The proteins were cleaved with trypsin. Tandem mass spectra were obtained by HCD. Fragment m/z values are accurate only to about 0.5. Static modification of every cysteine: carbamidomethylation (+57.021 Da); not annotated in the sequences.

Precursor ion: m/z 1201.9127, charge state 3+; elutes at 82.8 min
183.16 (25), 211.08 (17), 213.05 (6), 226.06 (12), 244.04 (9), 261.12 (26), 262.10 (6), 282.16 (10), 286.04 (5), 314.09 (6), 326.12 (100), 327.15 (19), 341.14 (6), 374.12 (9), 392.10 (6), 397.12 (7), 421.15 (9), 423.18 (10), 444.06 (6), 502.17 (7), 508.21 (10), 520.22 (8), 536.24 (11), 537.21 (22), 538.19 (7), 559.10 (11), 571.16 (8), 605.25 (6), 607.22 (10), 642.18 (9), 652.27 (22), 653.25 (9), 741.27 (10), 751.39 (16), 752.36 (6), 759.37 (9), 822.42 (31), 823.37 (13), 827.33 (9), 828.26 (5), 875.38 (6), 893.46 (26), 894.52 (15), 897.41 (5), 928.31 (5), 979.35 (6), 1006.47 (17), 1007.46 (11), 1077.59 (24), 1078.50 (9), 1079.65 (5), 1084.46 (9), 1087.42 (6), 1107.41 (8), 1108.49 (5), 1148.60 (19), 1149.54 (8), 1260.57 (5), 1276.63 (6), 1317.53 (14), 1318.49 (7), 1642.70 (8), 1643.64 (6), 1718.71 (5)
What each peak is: 261.12 -> y2; 374.12 -> y3; 537.21 -> y4; 652.27 -> y5; 751.39 -> y6; 822.42 -> y7; 893.46 -> y8; 1006.47 -> y9; 1077.59 -> y10; 1148.60 -> y11; 1276.63 -> y12; 1718.71 -> y16; 244.04 -> b2; 341.14 -> b3; 520.22 -> y4-NH3; 875.38 -> y8-H2O; 226.06 -> b2-H2O; 538.19 -> y4 isotope; 653.25 -> y5 isotope; 752.36 -> y6 isotope; 823.37 -> y7 isotope; 894.52 -> y8 isotope; 1007.46 -> y9 isotope; 1078.50 -> y10 isotope; 1149.54 -> y11 isotope
Leading candidate: [+43.0058]-SIPLDPIAGYKEPACDDPDTEQAALAAVDYINK, 30% or other, 70%
Neutral mass: 3602.716 Da